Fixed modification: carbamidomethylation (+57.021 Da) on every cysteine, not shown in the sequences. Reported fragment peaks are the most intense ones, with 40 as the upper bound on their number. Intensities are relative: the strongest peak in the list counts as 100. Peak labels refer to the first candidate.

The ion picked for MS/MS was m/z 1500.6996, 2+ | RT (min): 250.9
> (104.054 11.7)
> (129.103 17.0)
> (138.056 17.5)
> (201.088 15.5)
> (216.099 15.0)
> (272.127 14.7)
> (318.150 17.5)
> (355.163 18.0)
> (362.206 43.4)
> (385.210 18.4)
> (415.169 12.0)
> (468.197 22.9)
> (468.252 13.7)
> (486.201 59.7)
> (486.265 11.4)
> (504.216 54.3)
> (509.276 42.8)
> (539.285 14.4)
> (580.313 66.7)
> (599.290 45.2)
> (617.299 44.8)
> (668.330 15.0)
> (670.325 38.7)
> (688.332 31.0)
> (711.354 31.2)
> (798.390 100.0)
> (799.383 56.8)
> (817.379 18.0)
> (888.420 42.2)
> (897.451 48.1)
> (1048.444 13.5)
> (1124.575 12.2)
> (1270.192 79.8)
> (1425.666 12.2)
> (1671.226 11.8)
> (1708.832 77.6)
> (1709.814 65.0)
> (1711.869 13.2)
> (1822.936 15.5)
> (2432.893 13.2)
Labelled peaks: y3 +SQK at 362.21; y4 +F at 509.28; y5 +A at 580.31; y6 +M at 711.35; y7 +S at 798.39; y8 +V at 897.45; y10 +QV at 1124.58; y15 at 1708.83; b2 +EA at 201.09; b5 +MTA at 504.22; b6 +I at 617.30; b7 +A at 688.33; b8 +E at 817.38; b9 +A at 888.42; b10 +C at 1048.44; y1-H2O at 129.10; b4-H2O at 415.17; b5-H2O at 486.20; b6-H2O at 599.29; b7-H2O at 670.33; internal-SQ at 216.10; internal-AEA at 272.13; internal-VSM at 318.15; internal-AIAE at 385.21; Imm-M at 104.05
Candidates, best first:
1) EAMTAIAEACMLPWTAEQVVSMAFSQK (fairly confident, 90%)
Share of listed intensity explained: 70% | Protein: Cytoskeleton-associated protein 5 (CKAP5, Q14008) | Organism: Homo sapiens | Neutral mass: 2999.385 Da | Residues whose order the peaks leave open: E1-A2, M3-A5, M11-L12, P13-E17, Q18-V19, S25-K27

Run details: The sample was sourced from Homo sapiens. Experimental condition: material: cell line; strain: IOSE397. Proteolysis: trypsin. Fragmentation was carried out by HCD.